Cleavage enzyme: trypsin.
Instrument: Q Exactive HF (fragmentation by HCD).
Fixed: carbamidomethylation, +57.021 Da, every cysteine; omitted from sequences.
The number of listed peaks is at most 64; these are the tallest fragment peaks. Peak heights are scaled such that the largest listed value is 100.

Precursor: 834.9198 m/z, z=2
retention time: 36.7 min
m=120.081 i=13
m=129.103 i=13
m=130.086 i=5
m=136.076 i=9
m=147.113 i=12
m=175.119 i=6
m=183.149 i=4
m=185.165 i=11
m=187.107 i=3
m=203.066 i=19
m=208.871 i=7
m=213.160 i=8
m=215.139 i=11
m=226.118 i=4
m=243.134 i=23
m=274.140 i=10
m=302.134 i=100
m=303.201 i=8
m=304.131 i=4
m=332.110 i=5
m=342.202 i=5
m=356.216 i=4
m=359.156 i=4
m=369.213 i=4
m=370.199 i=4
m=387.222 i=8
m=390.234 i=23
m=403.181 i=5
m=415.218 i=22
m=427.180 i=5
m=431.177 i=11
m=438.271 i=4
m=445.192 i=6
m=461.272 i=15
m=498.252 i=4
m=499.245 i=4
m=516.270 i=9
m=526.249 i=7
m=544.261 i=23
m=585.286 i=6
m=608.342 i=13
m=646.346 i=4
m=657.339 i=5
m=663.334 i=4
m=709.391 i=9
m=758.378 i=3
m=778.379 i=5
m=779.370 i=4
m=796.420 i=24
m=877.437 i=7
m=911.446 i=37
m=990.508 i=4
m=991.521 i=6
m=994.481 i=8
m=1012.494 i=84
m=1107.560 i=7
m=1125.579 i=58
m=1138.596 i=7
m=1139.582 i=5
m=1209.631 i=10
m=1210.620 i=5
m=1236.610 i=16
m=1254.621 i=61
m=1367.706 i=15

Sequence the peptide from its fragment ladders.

Precursor record: m/z 834.9198 | charge 2+ | neutral mass 1667.825 Da.

The y series is read from the C-terminus and starts from water plus a proton (19.018):
y1 147.113: +128.095 = K
y 303.201: +156.088 = a gap that may be R, or G + V (this step gives no order)
y 390.234: +87.033 = S
y 461.272: +71.038 = A
y 608.342: +147.070 = F
y 709.391: +101.049 = T
y 796.420: +87.029 = S
y 911.446: +115.026 = D
y 1012.494: +101.048 = T
y 1125.579: +113.085 = L/I
y 1254.621: +129.042 = E
y 1367.706: +113.085 = L/I
Taking the last y ion from MH+ leaves 301.13 = a gap (residues unknown)

Take a proton (1.007) as the start and read the b series from the N-terminus:
b2 203.066: +202.059 = a gap that may be A + M, or D + S (this step gives no order)
b3 302.134: +99.068 = V
b4 415.218: +113.084 = L/I
b5 544.261: +129.043 = E
b6 657.339: +113.078 = L/I

Partial sequence: <gap 202.059>VLELTDSTFAS<gap 156.088>K. L stands for leucine or isoleucine, which have the same mass.

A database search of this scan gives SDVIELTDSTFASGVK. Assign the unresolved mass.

202.059 Da is SD, whose residues add up to 202.059.
156.088 Da is GV, whose residues add up to 156.090.
Calculated mass 1667.825 Da; observed 1667.825 Da.

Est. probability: 99%
Peak assignments: [(120.081, "immonium F"), (129.103, "y1-H2O"), (130.086, "y1-NH3"), (147.113, "y1"), (185.165, "VI-CO internal"), (203.066, "b2"), (213.160, "VI internal"), (215.139, "LT internal"), (243.134, "IE internal"), (274.140, "a3"), (302.134, "b3"), (303.201, "y3"), (342.202, "VIE internal"), (356.216, "IEL internal"), (387.222, "a4"), (390.234, "y4"), (415.218, "b4"), (461.272, "y5"), (516.270, "a5"), (526.249, "b5-H2O"), (544.261, "b5"), (608.342, "y6"), (657.339, "b6"), (709.391, "y7"), (796.420, "y8"), (911.446, "y9"), (994.481, "y10-H2O"), (1012.494, "y10"), (1107.560, "y11-H2O"), (1125.579, "y11"), (1236.610, "y12-H2O"), (1254.621, "y12"), (1367.706, "y13")]